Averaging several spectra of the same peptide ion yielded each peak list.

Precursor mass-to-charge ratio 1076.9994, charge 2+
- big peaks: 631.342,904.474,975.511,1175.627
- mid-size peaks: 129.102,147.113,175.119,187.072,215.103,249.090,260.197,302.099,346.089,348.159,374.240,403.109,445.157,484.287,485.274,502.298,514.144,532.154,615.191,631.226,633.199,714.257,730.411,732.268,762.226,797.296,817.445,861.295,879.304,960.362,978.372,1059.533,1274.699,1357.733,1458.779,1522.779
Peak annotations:
147.113,y1 +K
260.197,y2 +L
374.240,y3 +N
502.298,y4 +Q
631.342,y5 +E
730.411,y6 +V
817.445,y7 +S
904.474,y8 +S
975.511,y9 +A
1175.627,y11 +VT
1274.699,y12 +V
1522.779,y14 +TM[+15.9949]
215.103,b2 +VD
445.157,b4 +DD
631.226,b6 +GE
732.268,b7 +T
879.304,b8 +M[+15.9949]
978.372,b9 +V
129.102,y1-18
484.287,y4-18
485.274,y4-17
1059.533,y10-17
1357.733,y13-64
1458.779,y14-64
714.257,b7-18
861.295,b8-18
960.362,b9-18
187.072,internal GE
249.090,internal TM[+15.9949]
302.099,internal DGE
346.089,internal DDD
348.159,internal TM[+15.9949]V
403.109,internal DDDG
Candidate: VDDDGETM[+15.9949]VVTASSVEQNLK
Confidence: 0.99
PTMs: oxidation on M8; Molecular formula: C87H145N23O38S; Monoisotopic mass: 2151.9842 Da; Matched intensity: 90%; Order not shown by the fragments: V1-D2, G5-E6, V10-T11

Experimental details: The sample was obtained from Escherichia coli. Fragmentation type: HCD.